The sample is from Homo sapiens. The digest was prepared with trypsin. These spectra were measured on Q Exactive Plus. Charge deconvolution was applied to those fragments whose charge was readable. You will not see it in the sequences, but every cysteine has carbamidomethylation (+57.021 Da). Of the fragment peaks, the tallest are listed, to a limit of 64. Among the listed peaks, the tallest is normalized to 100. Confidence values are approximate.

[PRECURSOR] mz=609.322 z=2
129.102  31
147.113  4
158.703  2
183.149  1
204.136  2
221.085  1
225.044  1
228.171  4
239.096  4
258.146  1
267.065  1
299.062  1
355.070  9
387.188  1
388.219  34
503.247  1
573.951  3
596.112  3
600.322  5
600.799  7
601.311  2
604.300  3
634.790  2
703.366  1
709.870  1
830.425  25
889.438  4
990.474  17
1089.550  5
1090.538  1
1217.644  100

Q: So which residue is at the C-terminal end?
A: Lysine, i.e. K.

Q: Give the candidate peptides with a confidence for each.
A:
1) KVTGEVTDPSGK (99%)

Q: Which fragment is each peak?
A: y1-18 = 129.10; y1 = 147.11; y2 = 204.14; b2 = 228.17; int VTG = 258.15; int VTGE = 387.19; y4 = 388.22; y5 = 503.25; prec-18(2+) = 600.32; y6 = 604.30; y7 = 703.37; b8 = 830.43; y9 = 889.44; y10 = 990.47; y11 = 1089.55; prec = 1217.64

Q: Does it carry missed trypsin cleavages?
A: 1 (after K1).

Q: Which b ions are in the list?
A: b2 and b8.

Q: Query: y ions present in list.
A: y1, y2, y4, y5, y6, y7, y9, y10 and y11.